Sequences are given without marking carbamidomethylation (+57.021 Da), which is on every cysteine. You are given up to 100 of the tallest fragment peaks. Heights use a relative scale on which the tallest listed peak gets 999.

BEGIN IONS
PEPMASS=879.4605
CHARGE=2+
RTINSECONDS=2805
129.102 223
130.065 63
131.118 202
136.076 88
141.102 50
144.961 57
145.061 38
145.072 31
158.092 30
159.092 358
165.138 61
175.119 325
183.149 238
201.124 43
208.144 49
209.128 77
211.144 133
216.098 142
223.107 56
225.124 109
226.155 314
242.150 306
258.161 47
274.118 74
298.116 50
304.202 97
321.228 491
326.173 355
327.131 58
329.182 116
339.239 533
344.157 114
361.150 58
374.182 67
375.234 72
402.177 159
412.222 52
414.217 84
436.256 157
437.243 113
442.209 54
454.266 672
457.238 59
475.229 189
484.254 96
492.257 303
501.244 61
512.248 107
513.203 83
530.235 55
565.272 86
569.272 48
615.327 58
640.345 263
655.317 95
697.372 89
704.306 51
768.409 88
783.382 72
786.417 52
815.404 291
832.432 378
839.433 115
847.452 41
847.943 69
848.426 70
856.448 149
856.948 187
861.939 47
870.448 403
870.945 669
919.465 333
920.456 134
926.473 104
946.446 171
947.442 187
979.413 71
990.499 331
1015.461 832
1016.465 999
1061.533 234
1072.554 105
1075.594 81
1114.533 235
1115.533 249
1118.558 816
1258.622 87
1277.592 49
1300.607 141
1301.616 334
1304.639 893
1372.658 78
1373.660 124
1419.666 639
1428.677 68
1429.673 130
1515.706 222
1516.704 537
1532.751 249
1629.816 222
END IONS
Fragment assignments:
175.119  y1 +R
565.272  y4 +QS[Formyl]F
832.432  y7 +PAV
919.465  y8 +S
990.499  y9 +A
1061.533  y10 +A
1118.558  y11 +G
1304.639  y12 +W
1419.666  y13 +D
1532.751  y14 +I
1629.816  y15 +P
815.404  y15^2
226.155  b2 +KP
339.239  b3 +I
454.266  b4 +D
640.345  b5 +W
697.372  b6 +G
768.409  b7 +A
926.473  b9 +AS
158.092  y1-NH3
208.144  b2-H2O
209.128  b2-NH3
321.228  b3-H2O
436.256  b4-H2O
437.243  b4-NH3
870.448  prec-H2O^2
870.945  prec-NH3^2
183.149  int(PI-CO)
211.144  int(PI)
326.173  int(PID)
512.248  int(PIDW)
569.272  int(PIDWG)
159.092  immonium W
Peptide candidates:
1. KPIDWGAASPAVQS[Formyl]FR 85%
Modifications: formylation on S14
Molecular formula: C80H120N22O23
Bonds covered: 11 of 15
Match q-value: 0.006
Protein: Gamma-crystallin S (CRYGS, P22914)
Position in protein: 159-174
Species: Homo sapiens
Observed mass: 1756.906 Da

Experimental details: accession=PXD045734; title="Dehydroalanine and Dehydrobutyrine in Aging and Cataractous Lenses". The biological source of the sample is Homo sapiens. Lens regions homogenized and split into water-soluble, urea-soluble and urea-insoluble fractions; reduced, alkylated, trypsin-digested, STAGE-tip cleaned; nanoLC C18 90-min gradient, Q Exactive Plus, data-dependent HCD MS/MS. Conditions of this sample: material: lens fiber cells; extract: urea-insoluble fraction; lens region: inner nucleus. The proteins underwent trypsin digestion. The experiment used HCD for fragmentation.